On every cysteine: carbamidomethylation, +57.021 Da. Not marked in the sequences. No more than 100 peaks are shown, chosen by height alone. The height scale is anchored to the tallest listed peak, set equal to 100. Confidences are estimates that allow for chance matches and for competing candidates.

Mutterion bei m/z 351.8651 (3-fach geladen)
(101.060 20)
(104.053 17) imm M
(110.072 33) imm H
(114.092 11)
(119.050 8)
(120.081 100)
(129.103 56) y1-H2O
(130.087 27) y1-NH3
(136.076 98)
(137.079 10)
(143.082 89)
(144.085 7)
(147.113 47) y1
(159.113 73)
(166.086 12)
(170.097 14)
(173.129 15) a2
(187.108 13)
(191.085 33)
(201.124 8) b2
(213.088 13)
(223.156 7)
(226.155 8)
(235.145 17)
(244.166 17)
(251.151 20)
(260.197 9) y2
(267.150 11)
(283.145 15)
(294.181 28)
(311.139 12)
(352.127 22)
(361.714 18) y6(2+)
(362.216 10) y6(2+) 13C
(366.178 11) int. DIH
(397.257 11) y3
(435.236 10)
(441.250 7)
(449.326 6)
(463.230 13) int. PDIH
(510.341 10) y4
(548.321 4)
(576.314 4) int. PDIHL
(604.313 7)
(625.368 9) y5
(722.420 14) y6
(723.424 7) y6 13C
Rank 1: ISMPDIHLK
Conf.: 99%
Not ruled out: -
PTMs: none | Elemental formula: C47H80N12O13S | Share of listed intensity explained: 32%

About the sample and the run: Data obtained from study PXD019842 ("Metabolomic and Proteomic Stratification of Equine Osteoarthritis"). The material is from Equus caballus. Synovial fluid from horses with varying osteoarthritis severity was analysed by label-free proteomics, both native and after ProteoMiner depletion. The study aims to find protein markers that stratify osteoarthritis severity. Experimental condition: material: synovial fluid; extract: ProteoMiner depleted. The digest was prepared with trypsin. The peptides were measured on Q Exactive.